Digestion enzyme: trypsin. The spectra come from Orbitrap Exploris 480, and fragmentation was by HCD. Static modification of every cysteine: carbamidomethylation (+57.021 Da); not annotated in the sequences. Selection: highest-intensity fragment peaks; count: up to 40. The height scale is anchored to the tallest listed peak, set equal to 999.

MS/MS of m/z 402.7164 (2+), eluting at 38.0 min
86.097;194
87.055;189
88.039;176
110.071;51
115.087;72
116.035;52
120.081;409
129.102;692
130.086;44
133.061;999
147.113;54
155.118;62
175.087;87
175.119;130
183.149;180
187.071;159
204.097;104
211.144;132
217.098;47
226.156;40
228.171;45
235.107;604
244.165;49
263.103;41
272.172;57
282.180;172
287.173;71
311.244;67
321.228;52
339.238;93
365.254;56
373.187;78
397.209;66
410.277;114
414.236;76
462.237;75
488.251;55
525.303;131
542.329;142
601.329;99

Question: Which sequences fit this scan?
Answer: DFKPIAN
Match probability: 98%

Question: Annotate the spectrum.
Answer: 86.097: immonium L/I; 87.055: immonium N; 88.039: a1; 116.035: y1-17; 120.081: immonium F; 133.061: y1; 183.149: internal PI-28; 187.071: y2-17; 204.097: y2; 211.144: internal PI; 226.156: internal KP; 235.107: a2; 263.103: b2; 282.180: internal PIA; 339.238: internal KPI; 373.187: b3-18; 397.209: y4-17; 410.277: internal KPIA; 414.236: y4; 488.251: b4; 525.303: y5-17; 542.329: y5; 601.329: b5

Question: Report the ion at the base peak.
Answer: m/z 133.061, ion y1, the last residue (N), charge 1+.

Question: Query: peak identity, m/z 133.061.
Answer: m/z 133.061, ion y1, the last residue (N), charge 1+.

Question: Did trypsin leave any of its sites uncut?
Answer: It has none.